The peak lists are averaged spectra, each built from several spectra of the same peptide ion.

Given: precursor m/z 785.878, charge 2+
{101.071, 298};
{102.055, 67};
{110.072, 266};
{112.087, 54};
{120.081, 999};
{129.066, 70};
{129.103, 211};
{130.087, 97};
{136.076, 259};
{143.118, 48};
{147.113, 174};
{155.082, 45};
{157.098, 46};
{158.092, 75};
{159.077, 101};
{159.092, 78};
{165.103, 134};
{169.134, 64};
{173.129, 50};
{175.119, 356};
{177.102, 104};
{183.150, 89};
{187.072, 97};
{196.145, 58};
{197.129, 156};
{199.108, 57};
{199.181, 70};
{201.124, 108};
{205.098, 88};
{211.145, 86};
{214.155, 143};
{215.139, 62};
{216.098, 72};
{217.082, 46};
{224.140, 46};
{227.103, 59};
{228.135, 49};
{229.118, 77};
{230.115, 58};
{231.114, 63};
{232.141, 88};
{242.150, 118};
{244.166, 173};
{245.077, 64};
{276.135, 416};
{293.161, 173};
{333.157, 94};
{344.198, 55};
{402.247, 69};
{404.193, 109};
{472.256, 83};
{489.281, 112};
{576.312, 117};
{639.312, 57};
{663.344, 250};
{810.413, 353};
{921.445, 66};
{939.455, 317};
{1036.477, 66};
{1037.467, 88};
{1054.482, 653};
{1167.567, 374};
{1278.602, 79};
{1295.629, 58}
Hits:
1. AGFQLN[Deamidated]EFSSSGLGR (confidence 99%)
Matched intensity: 67%; Protein's organism: Escherichia coli
Ions assigned: a2 at 101.071 | imm. E at 102.055 | imm. R-NH3 at 112.087 | imm. F at 120.081 | b2 at 129.066 | y1-NH3 at 158.092 | y1 at 175.119 | int. GF-CO at 177.102 | int. LN[Deamidated]-CO at 201.124 | int. GF at 205.098 | int. QL-CO at 214.155 | int. N[Deamidated]E-CO at 217.082 | int. GLG at 228.135 | int. LN[Deamidated] at 229.118 | y2 at 232.141 | int. QL at 242.150 | int. N[Deamidated]E at 245.077 | b3 at 276.135 | int. GFQ at 333.157 | y4 at 402.247 | b4 at 404.193 | y5-NH3 at 472.256 | y5 at 489.281 | y6 at 576.312 | y12-H2O++ at 639.312 | y7 at 663.344 | y8 at 810.413 | y9-H2O at 921.445 | y9 at 939.455 | y10-H2O at 1036.477 | y10 at 1054.482 | y11 at 1167.567 | y12-NH3 at 1278.602 | y12 at 1295.629

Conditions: The sample material stems from Escherichia coli. Tandem mass spectra were obtained by HCD.